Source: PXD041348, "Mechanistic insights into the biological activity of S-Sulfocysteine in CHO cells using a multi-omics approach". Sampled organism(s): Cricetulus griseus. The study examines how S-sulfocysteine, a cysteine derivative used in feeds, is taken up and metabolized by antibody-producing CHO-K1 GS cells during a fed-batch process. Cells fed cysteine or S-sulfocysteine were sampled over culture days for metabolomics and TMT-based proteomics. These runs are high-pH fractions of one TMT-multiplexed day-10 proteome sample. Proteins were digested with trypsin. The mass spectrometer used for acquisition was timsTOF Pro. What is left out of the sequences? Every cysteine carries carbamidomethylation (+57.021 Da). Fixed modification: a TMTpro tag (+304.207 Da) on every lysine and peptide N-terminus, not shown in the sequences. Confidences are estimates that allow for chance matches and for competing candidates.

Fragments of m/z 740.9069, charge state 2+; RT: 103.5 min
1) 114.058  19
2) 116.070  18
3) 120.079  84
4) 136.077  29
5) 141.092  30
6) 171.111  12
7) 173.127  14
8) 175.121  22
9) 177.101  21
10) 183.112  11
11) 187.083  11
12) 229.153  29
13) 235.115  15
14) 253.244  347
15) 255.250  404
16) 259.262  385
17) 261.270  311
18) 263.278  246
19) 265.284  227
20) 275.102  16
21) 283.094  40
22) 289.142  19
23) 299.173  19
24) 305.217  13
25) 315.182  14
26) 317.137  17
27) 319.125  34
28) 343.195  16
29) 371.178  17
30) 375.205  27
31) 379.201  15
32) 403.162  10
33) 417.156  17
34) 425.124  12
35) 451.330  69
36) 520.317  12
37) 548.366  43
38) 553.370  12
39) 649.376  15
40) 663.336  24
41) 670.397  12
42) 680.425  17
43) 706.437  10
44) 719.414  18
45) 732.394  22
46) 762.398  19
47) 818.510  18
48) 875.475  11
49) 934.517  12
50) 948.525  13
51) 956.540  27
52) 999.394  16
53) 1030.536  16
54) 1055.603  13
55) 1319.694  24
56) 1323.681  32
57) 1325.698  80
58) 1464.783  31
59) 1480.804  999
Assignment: NDEVLVAGFGR 0.30
Annotated peaks:
120.079,imm. F
175.121,y1
305.217,cleaved tag
663.336,b3
719.414,y7
732.394,precursor-NH3^2
762.398,b4
875.475,b5
956.540,b6-H2O
1480.804,precursor